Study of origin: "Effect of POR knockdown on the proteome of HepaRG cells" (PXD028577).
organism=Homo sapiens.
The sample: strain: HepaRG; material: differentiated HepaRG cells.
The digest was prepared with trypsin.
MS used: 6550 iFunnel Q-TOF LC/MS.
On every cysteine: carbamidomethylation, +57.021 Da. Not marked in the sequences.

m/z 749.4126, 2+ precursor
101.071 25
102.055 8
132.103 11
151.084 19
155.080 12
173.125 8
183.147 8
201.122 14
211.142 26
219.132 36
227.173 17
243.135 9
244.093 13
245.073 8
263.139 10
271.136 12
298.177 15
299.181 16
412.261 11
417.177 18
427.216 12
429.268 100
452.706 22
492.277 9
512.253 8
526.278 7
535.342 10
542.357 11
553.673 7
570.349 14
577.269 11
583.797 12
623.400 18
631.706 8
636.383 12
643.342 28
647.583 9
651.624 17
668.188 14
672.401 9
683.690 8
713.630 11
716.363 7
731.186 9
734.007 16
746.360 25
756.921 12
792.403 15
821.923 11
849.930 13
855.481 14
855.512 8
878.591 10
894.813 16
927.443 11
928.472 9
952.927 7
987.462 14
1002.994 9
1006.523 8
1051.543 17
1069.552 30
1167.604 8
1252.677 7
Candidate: LLTEWPDTIPLSL
Confidence: 0.99
Other candidates: none
Modifications: none
Molecular formula: C71H112N14O21
Calculated monoisotopic mass: 1496.8126 Da
Precursor error: -1.3 ppm
Intensity explained: 36%
Taxon: Homo sapiens
Observed mass: 1496.811 Da
Ion assignments:
101.071 25 unassigned
102.055 8 imm E
132.103 11 y(1)
151.084 19 unassigned
155.080 12 unassigned
173.125 8 unassigned
183.147 8 unassigned
201.122 14 y(2)-H2O
211.142 26 unassigned
219.132 36 y(2)
227.173 17 b(2)
243.135 9 unassigned
244.093 13 unassigned
245.073 8 unassigned
263.139 10 unassigned
271.136 12 unassigned
298.177 15 internal PLS
299.181 16 unassigned
412.261 11 unassigned
417.177 18 internal TEW
427.216 12 internal PDTI
429.268 100 y(4)
452.706 22 unassigned
492.277 9 unassigned
512.253 8 unassigned
526.278 7 unassigned
535.342 10 unassigned
542.357 11 y(5)
553.673 7 unassigned
570.349 14 unassigned
577.269 11 unassigned
583.797 12 unassigned
623.400 18 unassigned
631.706 8 unassigned
636.383 12 unassigned
643.342 28 b(5)
647.583 9 unassigned
651.624 17 unassigned
668.188 14 unassigned
672.401 9 unassigned
683.690 8 unassigned
713.630 11 unassigned
716.363 7 unassigned
731.186 9 unassigned
734.007 16 unassigned
746.360 25 unassigned
756.921 12 unassigned
792.403 15 unassigned
821.923 11 unassigned
849.930 13 unassigned
855.481 14 y(8)
855.512 8 unassigned
878.591 10 unassigned
894.813 16 unassigned
927.443 11 unassigned
928.472 9 unassigned
952.927 7 unassigned
987.462 14 unassigned
1002.994 9 unassigned
1006.523 8 unassigned
1051.543 17 b(9)-H2O
1069.552 30 b(9)
1167.604 8 unassigned
1252.677 7 unassigned